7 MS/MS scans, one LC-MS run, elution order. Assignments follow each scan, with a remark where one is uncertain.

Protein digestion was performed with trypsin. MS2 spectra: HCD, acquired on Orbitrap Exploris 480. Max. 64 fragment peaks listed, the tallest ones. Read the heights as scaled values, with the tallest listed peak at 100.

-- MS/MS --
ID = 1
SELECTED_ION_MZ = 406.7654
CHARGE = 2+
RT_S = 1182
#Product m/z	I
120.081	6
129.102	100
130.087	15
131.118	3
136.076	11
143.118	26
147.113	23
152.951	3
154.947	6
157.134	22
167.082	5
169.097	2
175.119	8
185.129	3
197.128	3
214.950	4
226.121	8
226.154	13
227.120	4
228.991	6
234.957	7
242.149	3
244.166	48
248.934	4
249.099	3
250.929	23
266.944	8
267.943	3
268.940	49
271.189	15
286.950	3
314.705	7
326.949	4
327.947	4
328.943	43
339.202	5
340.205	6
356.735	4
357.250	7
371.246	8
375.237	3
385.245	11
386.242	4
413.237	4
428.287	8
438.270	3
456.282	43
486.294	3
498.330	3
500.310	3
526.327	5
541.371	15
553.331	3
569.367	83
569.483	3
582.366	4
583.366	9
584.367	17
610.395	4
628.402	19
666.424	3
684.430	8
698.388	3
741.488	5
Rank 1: unknown
Observed mass: 811.516 Da

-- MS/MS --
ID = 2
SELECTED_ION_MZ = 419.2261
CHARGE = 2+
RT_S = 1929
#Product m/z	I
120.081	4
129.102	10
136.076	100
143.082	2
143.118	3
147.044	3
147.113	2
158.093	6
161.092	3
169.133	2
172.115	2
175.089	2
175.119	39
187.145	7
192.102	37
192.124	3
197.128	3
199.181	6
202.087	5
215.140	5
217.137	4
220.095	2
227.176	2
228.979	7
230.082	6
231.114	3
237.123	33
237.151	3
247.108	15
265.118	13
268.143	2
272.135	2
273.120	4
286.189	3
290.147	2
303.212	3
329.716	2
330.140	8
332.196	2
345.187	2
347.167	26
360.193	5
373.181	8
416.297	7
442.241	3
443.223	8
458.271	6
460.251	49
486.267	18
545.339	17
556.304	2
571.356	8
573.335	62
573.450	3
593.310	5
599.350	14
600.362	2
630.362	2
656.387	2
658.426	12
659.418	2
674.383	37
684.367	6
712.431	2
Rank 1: YTILGDR (confidence 98%)
Chemical formula: C37H60N10O12; Calculated monoisotopic mass: 836.4392 Da; Observed mass: 836.438 Da
Peaks accounted for: 136.08: Imm-Y, 158.09: y1-NH3, 175.12: y1, 187.15: internal TI-CO, 197.13: internal TI-H2O, 199.18: internal IL-CO, 215.14: internal TI, 227.18: internal IL, 237.12: a2, 247.11: b2-H2O, 265.12: b2, 272.14: y2-H2O, 273.12: y2-NH3, 290.15: y2, 330.14: y3-NH3, 347.17: y3, 360.19: b3-H2O, 442.24: y4-H2O, 443.22: y4-NH3, 460.25: y4, 556.30: y5-NH3, 573.34: y5, 674.38: y6

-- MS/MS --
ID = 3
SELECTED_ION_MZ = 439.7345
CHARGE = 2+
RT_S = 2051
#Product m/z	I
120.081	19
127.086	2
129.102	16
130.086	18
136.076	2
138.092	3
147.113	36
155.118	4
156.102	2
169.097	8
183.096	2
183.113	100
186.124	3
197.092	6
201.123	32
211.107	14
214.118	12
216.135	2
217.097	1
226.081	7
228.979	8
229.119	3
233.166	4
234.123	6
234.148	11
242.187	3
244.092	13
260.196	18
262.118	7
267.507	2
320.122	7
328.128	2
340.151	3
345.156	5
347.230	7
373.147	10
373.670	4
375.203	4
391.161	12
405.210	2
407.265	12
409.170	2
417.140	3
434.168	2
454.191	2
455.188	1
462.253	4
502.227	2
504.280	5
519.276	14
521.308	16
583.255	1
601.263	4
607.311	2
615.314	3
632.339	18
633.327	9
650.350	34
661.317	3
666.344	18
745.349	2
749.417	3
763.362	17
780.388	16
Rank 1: EVENFIK (confidence 98%)
Chemical formula: C40H63N9O13; Calculated monoisotopic mass: 877.4545 Da; Observed mass: 877.454 Da
Peaks accounted for: 120.08: Imm-F, 129.10: y1-H2O, 130.09: y1-NH3, 147.11: y1, 201.12: a2, 211.11: b2-H2O, 226.08: internal EN-H2O, 229.12: b2, 234.12: internal NF-CO, 242.19: y2-H2O, 244.09: internal EN, 260.20: y2, 262.12: internal NF, 340.15: b3-H2O, 375.20: internal NFI, 391.16: internal ENF, 407.27: y3, 454.19: b4-H2O, 504.28: y4-NH3, 521.31: y4, 601.26: b5-H2O, 632.34: y5-H2O, 633.33: y5-NH3, 650.35: y5, 749.42: y6

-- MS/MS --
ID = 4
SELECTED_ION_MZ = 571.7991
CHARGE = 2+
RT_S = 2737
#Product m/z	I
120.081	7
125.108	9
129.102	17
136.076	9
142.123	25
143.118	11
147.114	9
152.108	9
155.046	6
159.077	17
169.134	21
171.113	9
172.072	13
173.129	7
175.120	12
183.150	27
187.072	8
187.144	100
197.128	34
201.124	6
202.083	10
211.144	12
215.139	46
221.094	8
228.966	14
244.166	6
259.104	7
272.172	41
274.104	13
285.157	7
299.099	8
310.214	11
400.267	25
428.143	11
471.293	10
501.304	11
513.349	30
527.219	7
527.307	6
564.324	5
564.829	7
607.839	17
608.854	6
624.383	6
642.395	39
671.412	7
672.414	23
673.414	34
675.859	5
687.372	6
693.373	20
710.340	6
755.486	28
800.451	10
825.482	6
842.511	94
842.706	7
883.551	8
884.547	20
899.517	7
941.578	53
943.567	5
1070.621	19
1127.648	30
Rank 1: no reliable match
Observed mass: 1141.584 Da

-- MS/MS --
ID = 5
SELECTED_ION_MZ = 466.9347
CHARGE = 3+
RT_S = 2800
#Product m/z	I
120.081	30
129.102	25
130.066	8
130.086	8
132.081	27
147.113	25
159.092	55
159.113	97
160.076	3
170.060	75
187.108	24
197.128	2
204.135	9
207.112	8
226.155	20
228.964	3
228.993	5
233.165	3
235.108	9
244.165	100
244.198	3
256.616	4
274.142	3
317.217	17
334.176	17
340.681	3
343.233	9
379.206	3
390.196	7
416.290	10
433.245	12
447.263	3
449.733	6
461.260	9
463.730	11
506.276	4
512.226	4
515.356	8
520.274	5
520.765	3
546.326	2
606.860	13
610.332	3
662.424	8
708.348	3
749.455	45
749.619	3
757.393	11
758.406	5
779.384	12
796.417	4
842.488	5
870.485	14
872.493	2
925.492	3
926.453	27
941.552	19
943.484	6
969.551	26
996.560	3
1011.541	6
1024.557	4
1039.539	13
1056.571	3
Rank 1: WGERPVAFIVPK (confidence 95%)
Chemical formula: C68H103N17O15; Calculated monoisotopic mass: 1397.7820 Da; Observed mass: 1397.782 Da
Peaks accounted for: 120.08: Imm-F, 129.10: y1-H2O, 130.09: y1-NH3, 147.11: y1, 159.09: Imm-W, 226.16: y2-H2O, 244.17: y2, 256.62: b4-NH3++, 343.23: y3, 390.20: b7-NH3++, 461.26: prec-NH3+++, 463.73: b8-NH3++, 512.23: b4-NH3, 520.27: b9-NH3++, 606.86: y11++, 708.35: b6-NH3, 779.38: b7-NH3, 796.42: b7, 926.45: b8-NH3, 943.48: b8, 1039.54: b9-NH3, 1056.57: b9

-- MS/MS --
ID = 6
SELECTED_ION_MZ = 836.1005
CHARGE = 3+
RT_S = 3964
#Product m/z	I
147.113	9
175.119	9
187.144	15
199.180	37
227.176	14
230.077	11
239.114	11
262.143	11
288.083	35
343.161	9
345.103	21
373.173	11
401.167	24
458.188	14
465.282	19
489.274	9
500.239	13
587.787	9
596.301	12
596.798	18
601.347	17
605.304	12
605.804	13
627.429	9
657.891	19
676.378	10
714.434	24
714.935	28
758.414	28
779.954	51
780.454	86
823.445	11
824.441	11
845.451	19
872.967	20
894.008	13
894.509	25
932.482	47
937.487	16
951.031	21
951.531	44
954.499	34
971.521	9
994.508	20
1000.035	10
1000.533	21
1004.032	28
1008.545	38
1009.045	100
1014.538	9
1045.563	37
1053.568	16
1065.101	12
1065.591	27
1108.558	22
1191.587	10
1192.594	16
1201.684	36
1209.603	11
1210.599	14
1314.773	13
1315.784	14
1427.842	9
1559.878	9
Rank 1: DDGLVVYGKEEINKALQMGAIDK (confidence 90%)
Chemical formula: C109H180N28O37S; Calculated monoisotopic mass: 2505.2785 Da; Observed mass: 2505.280 Da
Peaks accounted for: 147.11: y1, 262.14: y2, 288.08: b3, 373.17: a4, 401.17: b4, 500.24: b5, 872.97: b16++, 954.50: y17++, 1004.03: y18++, 1053.57: y19++

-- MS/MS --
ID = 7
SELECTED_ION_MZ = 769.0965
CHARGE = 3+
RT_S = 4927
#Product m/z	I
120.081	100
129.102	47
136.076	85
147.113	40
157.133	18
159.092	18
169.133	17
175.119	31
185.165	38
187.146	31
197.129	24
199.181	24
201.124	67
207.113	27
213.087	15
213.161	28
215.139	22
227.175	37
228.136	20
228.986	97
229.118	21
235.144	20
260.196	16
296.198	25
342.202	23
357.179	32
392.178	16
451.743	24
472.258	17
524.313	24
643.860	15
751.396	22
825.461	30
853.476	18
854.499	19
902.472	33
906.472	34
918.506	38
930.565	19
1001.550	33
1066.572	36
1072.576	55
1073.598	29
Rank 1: none found
Observed mass: 2304.268 Da